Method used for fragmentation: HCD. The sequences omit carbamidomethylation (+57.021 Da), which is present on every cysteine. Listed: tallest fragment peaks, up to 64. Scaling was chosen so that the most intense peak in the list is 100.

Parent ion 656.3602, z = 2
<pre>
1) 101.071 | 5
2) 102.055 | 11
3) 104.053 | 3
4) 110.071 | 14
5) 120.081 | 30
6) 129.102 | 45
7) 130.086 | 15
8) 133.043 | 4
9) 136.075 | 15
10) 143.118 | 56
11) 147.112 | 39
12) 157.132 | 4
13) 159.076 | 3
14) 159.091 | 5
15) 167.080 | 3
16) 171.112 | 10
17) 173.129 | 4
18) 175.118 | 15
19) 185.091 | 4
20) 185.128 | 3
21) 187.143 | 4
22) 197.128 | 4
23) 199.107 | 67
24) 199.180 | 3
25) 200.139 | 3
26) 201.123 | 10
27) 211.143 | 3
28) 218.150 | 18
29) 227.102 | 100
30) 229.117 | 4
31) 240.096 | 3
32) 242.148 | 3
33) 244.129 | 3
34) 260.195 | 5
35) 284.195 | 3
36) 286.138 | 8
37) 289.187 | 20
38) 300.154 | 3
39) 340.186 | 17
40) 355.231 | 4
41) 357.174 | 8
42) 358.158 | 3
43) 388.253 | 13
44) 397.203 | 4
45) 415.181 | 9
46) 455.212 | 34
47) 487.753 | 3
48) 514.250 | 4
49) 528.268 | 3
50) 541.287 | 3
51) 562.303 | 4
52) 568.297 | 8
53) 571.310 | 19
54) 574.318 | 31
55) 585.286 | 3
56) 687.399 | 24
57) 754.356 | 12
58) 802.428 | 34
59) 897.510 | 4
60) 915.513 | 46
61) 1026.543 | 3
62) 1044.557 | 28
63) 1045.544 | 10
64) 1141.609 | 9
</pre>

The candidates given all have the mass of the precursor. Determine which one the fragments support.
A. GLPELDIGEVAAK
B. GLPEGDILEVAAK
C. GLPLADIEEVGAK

A = GLPELDIGEVAAK. b and y ions matched to peaks: 13 for A, 10 for B and 6 for C.

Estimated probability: 99%
Annotation: 102.06 = Imm-E | 129.10 = y1-H2O | 130.09 = y1-NH3 | 143.12 = a2 | 147.11 = y1 | 171.11 = b2 | 199.11 = int PE-CO | 200.14 = y2-H2O | 201.12 = y2-NH3 | 211.14 = int LP | 218.15 = y2 | 227.10 = int PE | 229.12 = int LD | 242.15 = int VAA | 286.14 = int DIG | 289.19 = y3 | 300.15 = int IGE | 340.19 = int LPE | 357.17 = int GEVA | 358.16 = int ELD | 388.25 = y4 | 397.20 = b4 | 415.18 = int DIGE | 455.21 = int PELD | 562.30 = y11-H2O++ | 568.30 = int PELDI | 571.31 = y11++ | 574.32 = y6 | 687.40 = y7 | 802.43 = y8 | 897.51 = y9-H2O | 915.51 = y9 | 1026.54 = y10-H2O | 1044.56 = y10 | 1141.61 = y11